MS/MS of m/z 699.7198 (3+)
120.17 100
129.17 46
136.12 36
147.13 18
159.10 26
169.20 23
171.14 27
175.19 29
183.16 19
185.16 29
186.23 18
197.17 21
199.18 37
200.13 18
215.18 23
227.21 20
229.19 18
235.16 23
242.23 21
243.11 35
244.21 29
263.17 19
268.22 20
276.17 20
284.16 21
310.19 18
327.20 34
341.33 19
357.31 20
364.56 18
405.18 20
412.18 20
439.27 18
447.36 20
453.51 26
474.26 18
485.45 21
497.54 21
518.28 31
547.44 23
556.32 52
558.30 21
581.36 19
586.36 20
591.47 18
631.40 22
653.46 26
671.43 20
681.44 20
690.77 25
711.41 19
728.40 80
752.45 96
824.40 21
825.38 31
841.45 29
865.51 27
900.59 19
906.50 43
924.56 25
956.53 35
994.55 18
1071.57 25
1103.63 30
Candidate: VK(+57.02)VGDPVIEFDLPLLEEK (moderate, 65%); or (+57.02)-VKVGDPVIEFDLPLLEEK (very low, 10%)
Annotation (best match): 147.13 [y1] | 276.17 [y2] | 405.18 [y3] | 518.28 [y4] | 631.40 [y5] | 728.40 [y6] | 841.45 [y7] | 956.53 [y8] | 1103.63 [y9] | 556.32 [b5] | 653.46 [b6] | 327.20 [b6^2+] | 752.45 [b7] | 865.51 [b8] | 994.55 [b9] | 129.17 [y1-18] | 711.41 [y6-17] | 120.17 [imm. F]

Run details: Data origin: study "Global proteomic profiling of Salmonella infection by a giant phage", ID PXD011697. Recorded for this sample: organism: Salmonella enterica serovar Typhimurium; material: cells; medium: M9CA medium with glucose. Protein cleavage by trypsin. MS used: Orbitrap Fusion Lumos. Fragment tolerance: 0.5 m/z.